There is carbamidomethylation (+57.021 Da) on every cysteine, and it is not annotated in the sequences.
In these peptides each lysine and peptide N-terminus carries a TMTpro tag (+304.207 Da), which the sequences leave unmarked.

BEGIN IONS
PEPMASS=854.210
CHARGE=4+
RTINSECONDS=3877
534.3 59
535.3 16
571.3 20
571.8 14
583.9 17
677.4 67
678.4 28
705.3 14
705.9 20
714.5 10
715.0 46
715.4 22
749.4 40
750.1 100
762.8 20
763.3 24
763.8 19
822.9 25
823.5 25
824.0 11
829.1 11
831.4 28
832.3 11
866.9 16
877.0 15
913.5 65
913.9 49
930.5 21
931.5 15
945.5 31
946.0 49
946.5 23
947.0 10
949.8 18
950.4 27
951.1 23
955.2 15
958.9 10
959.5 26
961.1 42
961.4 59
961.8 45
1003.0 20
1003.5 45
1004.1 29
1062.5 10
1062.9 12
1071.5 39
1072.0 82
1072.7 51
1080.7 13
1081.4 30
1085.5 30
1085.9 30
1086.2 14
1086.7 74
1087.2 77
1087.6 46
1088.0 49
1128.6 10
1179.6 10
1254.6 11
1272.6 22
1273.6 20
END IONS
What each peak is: 677.4: y3+ +PEK, 583.9: y5++ +GK, 749.4: y8++ +PYA, 946.0: y12++, 1003.5: y13++ +D, 1072.0: y14++ +H, 715.0: y14+++, 1128.6: y15++ +I, 829.1: y17+++ +QT, 961.1: y21+++, 534.3: b2+ +ND, 831.4: b5+ +PEA, 930.5: b6+ +V, 1272.6: b9+ +QTI, 762.8: b11++ +HD, 958.9: b15++, 1254.6: b9-H2O+, 913.5: b20+++ or b6-NH3+, 535.3: b2+ iso1, 678.4: y3+ iso1, 832.3: b5+ iso1, 931.5: b6+ iso1, 1273.6: b9+ iso1
Suggested sequence: NDPEAVQTIHDGTSFPYAGKPEK
Confidence in the match: 99%
Modifications: only the fixed ones | Theoretical neutral mass: 3412.8085 Da | Bond coverage: 10 of 22 | Species: Streptomyces formicae | Measured neutral mass: 3412.811 Da

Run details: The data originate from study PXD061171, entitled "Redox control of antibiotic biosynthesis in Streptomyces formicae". The sample was sourced from Streptomyces formicae. The protein sample was treated with trypsin for digestion. MS instrument: Orbitrap Eclipse | fragmentation: CID. Expect fragment mass errors of up to 0.5 m/z.